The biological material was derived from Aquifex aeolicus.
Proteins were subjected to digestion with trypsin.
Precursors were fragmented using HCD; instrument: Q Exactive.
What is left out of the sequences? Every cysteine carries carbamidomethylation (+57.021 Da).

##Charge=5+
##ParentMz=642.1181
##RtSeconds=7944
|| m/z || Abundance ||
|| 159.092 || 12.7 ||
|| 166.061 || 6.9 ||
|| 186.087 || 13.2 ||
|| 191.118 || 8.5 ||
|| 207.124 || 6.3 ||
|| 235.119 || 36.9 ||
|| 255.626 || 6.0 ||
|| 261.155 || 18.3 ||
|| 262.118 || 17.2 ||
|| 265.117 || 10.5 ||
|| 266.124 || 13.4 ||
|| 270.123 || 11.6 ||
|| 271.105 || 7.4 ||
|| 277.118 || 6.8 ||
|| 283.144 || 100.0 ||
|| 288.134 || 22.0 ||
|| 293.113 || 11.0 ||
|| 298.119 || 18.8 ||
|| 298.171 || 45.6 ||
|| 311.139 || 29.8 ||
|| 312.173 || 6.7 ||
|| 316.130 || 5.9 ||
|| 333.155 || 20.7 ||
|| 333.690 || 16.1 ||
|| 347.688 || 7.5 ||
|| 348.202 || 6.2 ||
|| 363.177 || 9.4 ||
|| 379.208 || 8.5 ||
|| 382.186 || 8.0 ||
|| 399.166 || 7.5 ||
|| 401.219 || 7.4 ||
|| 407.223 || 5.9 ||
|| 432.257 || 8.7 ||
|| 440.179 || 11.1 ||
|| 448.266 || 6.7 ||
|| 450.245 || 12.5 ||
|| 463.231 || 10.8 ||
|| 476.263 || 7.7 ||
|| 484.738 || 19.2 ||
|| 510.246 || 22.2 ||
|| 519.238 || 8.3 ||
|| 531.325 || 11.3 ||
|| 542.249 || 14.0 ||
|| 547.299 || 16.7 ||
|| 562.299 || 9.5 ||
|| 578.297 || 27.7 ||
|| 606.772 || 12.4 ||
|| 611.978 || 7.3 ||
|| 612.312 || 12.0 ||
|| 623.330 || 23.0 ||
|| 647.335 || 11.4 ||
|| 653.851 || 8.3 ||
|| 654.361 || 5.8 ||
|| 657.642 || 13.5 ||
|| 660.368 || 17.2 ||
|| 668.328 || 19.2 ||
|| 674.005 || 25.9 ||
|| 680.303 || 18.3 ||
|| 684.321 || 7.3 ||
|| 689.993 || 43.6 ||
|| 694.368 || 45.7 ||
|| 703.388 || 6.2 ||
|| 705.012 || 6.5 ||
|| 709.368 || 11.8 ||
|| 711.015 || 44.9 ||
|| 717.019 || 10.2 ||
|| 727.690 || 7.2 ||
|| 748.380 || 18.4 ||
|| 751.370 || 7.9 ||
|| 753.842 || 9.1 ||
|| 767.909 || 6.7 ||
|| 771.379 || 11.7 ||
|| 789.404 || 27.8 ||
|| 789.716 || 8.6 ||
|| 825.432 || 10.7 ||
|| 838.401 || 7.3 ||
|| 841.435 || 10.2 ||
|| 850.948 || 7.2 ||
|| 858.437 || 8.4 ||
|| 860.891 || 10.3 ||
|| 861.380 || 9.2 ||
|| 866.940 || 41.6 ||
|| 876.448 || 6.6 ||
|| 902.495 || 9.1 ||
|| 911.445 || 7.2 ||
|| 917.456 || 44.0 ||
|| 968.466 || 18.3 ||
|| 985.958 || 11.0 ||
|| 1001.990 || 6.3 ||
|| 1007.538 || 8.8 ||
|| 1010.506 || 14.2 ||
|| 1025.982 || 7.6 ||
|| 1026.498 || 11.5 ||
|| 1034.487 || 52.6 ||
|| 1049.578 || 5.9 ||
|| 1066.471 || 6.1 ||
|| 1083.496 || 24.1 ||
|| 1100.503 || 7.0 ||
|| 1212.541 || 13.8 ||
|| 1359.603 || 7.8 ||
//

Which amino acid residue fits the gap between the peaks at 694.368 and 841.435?
The match is phenylalanine (F): gap 147.067, residue mass 147.068.

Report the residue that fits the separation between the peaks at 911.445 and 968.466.
The separation is 57.021, consistent with glycine (G) at residue mass 57.021.

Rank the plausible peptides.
{"FPHQIAFNALPHIDVFFEDGYTKEENK": "confident, 99%"}

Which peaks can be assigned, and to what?
255.626 b_4^2 | 261.155 y_2 | 312.173 b_5^2 | 333.155 AFN internal | 347.688 b_6^2 | 348.202 LPH internal | 363.177 PHQ internal | 379.208 HQI internal | 382.186 b_3 | 450.245 HQIA internal | 463.231 PHID internal | 476.263 PHQI internal | 484.738 y_8^2 | 510.246 b_4 | 519.238 y_4 | 542.249 y_9^2 | 547.299 PHQIA internal | 562.299 PHIDV internal | 606.772 y_10^2 | 623.330 b_5 | 647.335 y_5 | 657.642 y_16^3 | 680.303 y_11^2 | 689.993 y_17^3 | 694.368 b_6 | 709.368 PHIDVF internal | 727.690 y_18^3 | 748.380 y_6 | 751.370 y_19^3 | 753.842 y_12^2 | 838.401 y_21^3 | 841.435 b_7 | 850.948 b_15^2 | 860.891 y_14^2 | 911.445 y_7 | 968.466 y_8 | 985.958 y_16^2 | 1025.982 y_17-NH3^2 | 1034.487 y_17^2 | 1066.471 y_9-NH3 | 1083.496 y_9 | 1212.541 y_10 | 1359.603 y_11

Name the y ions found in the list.
y2, y4, y5, y6, y7, y8, y9, y10, y11, y12, y14, y16, y17, y18, y19 and y21.

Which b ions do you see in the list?
b3, b4, b5, b6, b7 and b15.

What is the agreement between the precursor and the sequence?
The calculated m/z comes out at 642.1175, for an error of +1.0 ppm.

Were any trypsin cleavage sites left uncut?
1 altogether: after K23.